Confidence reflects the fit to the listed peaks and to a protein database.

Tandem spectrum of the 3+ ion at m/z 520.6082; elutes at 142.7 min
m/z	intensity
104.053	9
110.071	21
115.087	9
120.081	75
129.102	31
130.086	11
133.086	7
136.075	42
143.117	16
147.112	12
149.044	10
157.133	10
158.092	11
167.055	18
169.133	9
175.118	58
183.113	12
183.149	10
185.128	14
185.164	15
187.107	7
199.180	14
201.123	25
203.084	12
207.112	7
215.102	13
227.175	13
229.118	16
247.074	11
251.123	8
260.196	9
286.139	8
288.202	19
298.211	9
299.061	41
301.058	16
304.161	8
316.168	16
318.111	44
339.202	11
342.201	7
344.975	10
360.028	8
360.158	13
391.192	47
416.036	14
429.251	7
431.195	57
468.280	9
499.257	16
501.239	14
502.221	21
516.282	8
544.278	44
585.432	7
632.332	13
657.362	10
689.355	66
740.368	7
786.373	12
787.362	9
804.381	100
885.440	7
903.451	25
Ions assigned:
104.05 → Imm-M
157.13 → int AL-CO
158.09 → y1-NH3
175.12 → y1
185.13 → int AL
187.11 → int VD-CO
199.18 → int LL-CO
201.12 → a2
203.08 → int MA
215.10 → int VD
227.18 → int LL
229.12 → b2
247.07 → int DM
251.12 → y4-H2O^2
286.14 → int DGL
298.21 → int ALL
304.16 → y2
316.17 → int MAL
318.11 → int DMA
360.16 → b3
391.19 → y3
429.25 → int MALL
431.20 → b4
501.24 → y4-H2O
502.22 → y4-NH3
516.28 → a5
544.28 → b5
632.33 → y5
657.36 → b6
689.36 → y6
786.37 → y7-H2O
787.36 → y7-NH3
804.38 → y7
885.44 → y8-H2O
903.45 → y8
Peptide: LDMALLVDGLQSER (uncertain) or IDMALLVDGLQSER (uncertain)
The I/L forms fit the peaks equally well.

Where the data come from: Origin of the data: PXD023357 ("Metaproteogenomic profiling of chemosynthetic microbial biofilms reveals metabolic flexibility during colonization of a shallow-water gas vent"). Sample details: organism: microbial mat metagenome (Epsilon- and Gammaproteobacteria); material: filamentous microbial biofilm; setting: shallow-water marine gas vent, about 3 m depth; extract: total protein, Laemmli buffer and urea, in-gel trypsin digest; method: label-free nanoLC-MS/MS, C18, Q Exactive HF, data-dependent acquisition. Digest: trypsin.